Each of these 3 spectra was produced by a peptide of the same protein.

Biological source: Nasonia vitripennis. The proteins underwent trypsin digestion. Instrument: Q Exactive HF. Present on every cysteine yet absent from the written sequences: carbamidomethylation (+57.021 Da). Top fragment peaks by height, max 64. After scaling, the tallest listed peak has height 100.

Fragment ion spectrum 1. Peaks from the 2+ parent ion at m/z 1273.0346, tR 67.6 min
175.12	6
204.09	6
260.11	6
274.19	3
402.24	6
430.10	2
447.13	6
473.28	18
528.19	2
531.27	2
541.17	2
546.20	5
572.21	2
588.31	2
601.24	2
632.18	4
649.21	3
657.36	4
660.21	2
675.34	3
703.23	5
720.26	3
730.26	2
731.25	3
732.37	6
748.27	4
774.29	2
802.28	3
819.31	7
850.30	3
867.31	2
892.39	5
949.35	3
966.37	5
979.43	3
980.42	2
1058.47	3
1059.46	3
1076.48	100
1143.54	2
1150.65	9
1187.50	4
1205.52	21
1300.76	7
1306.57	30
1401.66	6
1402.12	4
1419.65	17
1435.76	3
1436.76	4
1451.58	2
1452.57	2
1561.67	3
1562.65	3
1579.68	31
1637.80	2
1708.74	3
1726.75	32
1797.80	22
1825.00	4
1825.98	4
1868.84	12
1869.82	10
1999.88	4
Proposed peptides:
* VCNGDMAAFCLTEPSCGSDAGAVR (prob. 0.99)
Peak assignments: 175.12: y1 | 260.11: b2 | 274.19: y2 | 402.24: y4 | 447.13: internal-CNGD | 473.28: y5 | 528.19: b5-H2O | 546.20: b5 | 588.31: y6 | 660.21: b6-NH3 | 675.34: y7 | 730.26: b7-H2O | 731.25: b7-NH3 | 732.37: y8 | 748.27: b7 | 802.28: b8-NH3 | 819.31: b8 | 892.39: y9 | 949.35: b9-NH3 | 966.37: b9 | 979.43: y10 | 1058.47: y11-H2O | 1059.46: y11-NH3 | 1076.48: y11 | 1187.50: y12-H2O | 1205.52: y12 | 1306.57: y13 | 1419.65: y14 | 1451.58: b13-H2O | 1452.57: b13-H2O isotope | 1561.67: y15-H2O | 1562.65: y15-NH3 | 1579.68: y15 | 1708.74: y16-H2O | 1726.75: y16 | 1797.80: y17 | 1868.84: y18 | 1999.88: y19

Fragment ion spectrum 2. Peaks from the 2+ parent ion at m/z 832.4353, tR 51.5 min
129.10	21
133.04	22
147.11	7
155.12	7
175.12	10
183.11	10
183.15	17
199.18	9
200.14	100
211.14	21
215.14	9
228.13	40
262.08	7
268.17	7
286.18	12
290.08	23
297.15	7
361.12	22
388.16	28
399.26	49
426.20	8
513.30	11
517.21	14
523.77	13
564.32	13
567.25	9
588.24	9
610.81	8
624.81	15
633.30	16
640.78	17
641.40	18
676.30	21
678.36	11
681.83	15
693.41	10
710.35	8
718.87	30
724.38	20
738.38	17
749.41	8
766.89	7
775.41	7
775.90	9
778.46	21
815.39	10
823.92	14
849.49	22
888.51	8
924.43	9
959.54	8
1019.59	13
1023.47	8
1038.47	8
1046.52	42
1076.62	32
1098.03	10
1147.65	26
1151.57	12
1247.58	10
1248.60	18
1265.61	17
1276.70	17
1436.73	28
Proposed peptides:
* NICEAGGIAHKNPLGI (prob. 0.99)
Peak assignments: 133.04: C(cam) immonium | 183.15: internal-PL-CO | 200.14: a2 | 211.14: internal-PL | 228.13: b2 | 262.08: internal-CE-CO | 268.17: internal-PLG | 290.08: internal-CE | 361.12: internal-CEA | 388.16: b3 | 399.26: y4 | 513.30: y5 | 517.21: b4 | 588.24: b5 | 633.30: b12^2 | 641.40: y6 | 681.83: b13^2 | 710.35: y14-NH3^2 | 718.87: y14^2 | 738.38: b14^2 | 766.89: b15^2 | 775.41: y15^2 | 778.46: y7 | 823.92: p-NH3^2 | 849.49: y8 | 1019.59: y10 | 1023.47: b10 | 1076.62: y11 | 1147.65: y12 | 1151.57: b11 | 1247.58: b12-H2O | 1265.61: b12 | 1276.70: y13 | 1436.73: y14

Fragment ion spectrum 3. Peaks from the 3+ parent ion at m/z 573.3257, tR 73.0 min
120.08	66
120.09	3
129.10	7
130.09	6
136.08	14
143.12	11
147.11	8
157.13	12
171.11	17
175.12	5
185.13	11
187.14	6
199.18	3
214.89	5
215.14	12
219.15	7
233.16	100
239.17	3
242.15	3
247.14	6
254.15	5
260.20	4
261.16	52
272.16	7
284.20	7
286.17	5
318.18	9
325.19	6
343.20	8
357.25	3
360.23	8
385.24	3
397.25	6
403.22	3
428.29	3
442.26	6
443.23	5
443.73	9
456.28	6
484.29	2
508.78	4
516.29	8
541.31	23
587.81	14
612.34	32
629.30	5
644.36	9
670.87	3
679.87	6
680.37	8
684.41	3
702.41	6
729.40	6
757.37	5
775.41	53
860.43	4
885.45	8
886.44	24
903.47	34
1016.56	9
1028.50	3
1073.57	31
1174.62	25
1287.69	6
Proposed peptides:
* LFVALTGIQYAGSHLK (prob. 0.99)
Peak assignments: 120.08: F immonium | 129.10: y1-H2O | 130.09: y1-NH3 | 136.08: Y immonium | 143.12: internal-VA-CO | 147.11: y1 | 157.13: internal-AL-CO | 171.11: internal-VA | 185.13: internal-AL | 187.14: internal-LT-CO | 215.14: internal-LT | 219.15: internal-FV-CO | 233.16: a2 | 242.15: internal-IQ | 247.14: internal-FV | 254.15: internal-LTG-H2O | 260.20: y2 | 261.16: b2 | 272.16: internal-LTG | 284.20: internal-VAL | 286.17: internal-ALT | 318.18: internal-FVA | 343.20: internal-ALTG | 360.23: b3 | 385.24: internal-VALT | 397.25: y3 | 443.23: y8-H2O^2 | 443.73: y8-NH3^2 | 484.29: y4 | 508.78: y9^2 | 541.31: y5 | 587.81: y11^2 | 612.34: y6 | 644.36: y12^2 | 670.87: y13-H2O^2 | 679.87: y13^2 | 680.37: y13^2 isotope | 684.41: b7-H2O | 702.41: b7 | 729.40: y14^2 | 775.41: y7 | 885.45: y8-H2O | 886.44: y8-NH3 | 903.47: y8 | 1016.56: y9 | 1073.57: y10 | 1174.62: y11 | 1287.69: y12

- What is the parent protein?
  Very long-chain specific acyl-CoA dehydrogenase, mitochondrial (A0A7M7G2G8).

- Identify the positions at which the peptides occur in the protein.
  VCNGDMAAFCLTEPSCGSDAGAVR (186-209), LFVALTGIQYAGSHLK (450-465), NICEAGGIAHKNPLGI (618-633).

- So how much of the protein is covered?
  9% of the sequence (56 out of 633 residues).